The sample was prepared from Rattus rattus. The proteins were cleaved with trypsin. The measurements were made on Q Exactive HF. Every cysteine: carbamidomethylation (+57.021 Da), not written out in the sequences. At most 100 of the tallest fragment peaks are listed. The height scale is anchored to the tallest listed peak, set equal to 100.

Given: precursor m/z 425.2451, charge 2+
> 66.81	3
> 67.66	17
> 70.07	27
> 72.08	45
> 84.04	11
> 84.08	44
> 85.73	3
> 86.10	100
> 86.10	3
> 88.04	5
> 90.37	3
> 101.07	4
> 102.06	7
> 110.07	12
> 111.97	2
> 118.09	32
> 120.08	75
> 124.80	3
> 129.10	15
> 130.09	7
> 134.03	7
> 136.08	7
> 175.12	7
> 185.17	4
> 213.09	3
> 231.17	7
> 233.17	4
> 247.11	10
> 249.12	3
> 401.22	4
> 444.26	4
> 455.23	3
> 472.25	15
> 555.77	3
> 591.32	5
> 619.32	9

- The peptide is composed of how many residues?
  It contains 8 residues.

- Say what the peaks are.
  86.10 [imm. L/I]; 120.08 [imm. F]; 72.08 [imm. V]; 84.08 [imm. K-NH3]; 118.09 [y1]; 472.25 [b5]; 84.04 [imm. Q-NH3]; 619.32 [b6]; 231.17 [y2]; 591.32 [a6]; 401.22 [b4]; 101.07 [imm. Q]; 444.26 [a5]; 455.23 [b5-NH3]

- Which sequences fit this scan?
  KGSQAFLV
Reliability: very likely

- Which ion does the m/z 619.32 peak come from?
  The peak at m/z 619.32 comes from b6, that is, the first 6 residues (KGSQAF), charge 1+.

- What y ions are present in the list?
  y1 and y2.

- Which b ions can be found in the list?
  b4, b5 and b6.